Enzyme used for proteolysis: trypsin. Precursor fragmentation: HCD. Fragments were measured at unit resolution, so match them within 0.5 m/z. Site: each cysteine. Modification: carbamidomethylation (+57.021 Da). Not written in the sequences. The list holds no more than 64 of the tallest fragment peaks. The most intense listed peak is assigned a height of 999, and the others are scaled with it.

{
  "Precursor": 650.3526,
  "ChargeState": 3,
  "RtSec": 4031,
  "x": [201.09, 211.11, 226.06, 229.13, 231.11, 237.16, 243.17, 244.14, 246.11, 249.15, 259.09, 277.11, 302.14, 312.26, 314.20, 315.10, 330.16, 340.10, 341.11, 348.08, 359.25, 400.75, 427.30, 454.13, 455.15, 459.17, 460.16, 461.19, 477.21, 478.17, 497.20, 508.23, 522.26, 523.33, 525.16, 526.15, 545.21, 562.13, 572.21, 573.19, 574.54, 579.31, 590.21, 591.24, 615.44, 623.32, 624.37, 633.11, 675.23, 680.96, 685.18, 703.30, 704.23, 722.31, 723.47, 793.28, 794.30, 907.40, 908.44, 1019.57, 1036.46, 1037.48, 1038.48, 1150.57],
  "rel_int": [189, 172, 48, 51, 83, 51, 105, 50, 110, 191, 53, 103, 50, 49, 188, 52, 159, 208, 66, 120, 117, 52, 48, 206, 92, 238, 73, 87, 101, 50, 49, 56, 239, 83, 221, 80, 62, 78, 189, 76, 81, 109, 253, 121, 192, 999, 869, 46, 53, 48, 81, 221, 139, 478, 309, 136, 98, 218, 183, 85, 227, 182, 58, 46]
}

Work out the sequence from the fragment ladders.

Precursor record: m/z 650.3526 | charge 3+ | neutral mass 1948.036 Da.

y series read C-terminus first; origin at water plus a proton (19.018):
y2 246.11: +227.09 = a gap that could be A + R, or K/Q + V, or L/I + N
y3 359.25: +113.14 = L/I
y4 522.26: +163.01 = Y
y5 623.32: +101.06 = T
y6 722.31: +98.99 = V
y7 793.28: +70.97 = A
y8 907.40: +114.12 = N
y9 1036.46: +129.06 = E
Gap between the last y ion and the whole peptide (MH+): 912.58 = an open gap

The b-ion series, read from the N-terminus, with a start of 1.007 (one proton):
b2 277.11: +276.10 = a gap that could be E + F, or E + M(+15.99), or L/I + Y
b3 348.08: +70.97 = A
b4 477.21: +129.13 = E
b5 590.21: +113.00 = L/I
b6 703.30: +113.09 = L/I

Given the precursor mass, the b ion at 703.30 and the y ion at 1036.46 break bonds that are 210.29 apart: a gap that could be L/I + P

That gives (276.10 Da)AELL(210.29 Da)ENAVTYL(227.09 Da); these steps do not settle the rest. Leu and Ile weigh the same, so both are written L.

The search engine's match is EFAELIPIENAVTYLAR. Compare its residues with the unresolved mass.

EF weighs 276.111, for the gap of 276.10.
PI weighs 210.137, for the gap of 210.29.
AR weighs 227.138, for the gap of 227.09.
Its calculated mass is 1948.031 Da, and the precursor gives 1948.036.

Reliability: almost certain
Matched peaks: 229.13 y2-NH3 | 246.11 y2 | 249.15 a2 | 259.09 b2-H2O | 277.11 b2 | 312.26 y5^2 | 330.16 b3-H2O | 348.08 b3 | 359.25 y3 | 454.13 y8^2 | 459.17 b4-H2O | 460.16 b4-H2O isotope | 477.21 b4 | 522.26 y4 | 523.33 y4 isotope | 572.21 b5-H2O | 573.19 b5-H2O isotope | 590.21 b5 | 591.24 b5 isotope | 623.32 y5 | 703.30 b6 | 722.31 y6 | 793.28 y7 | 907.40 y8 | 1036.46 y9 | 1037.48 y9 isotope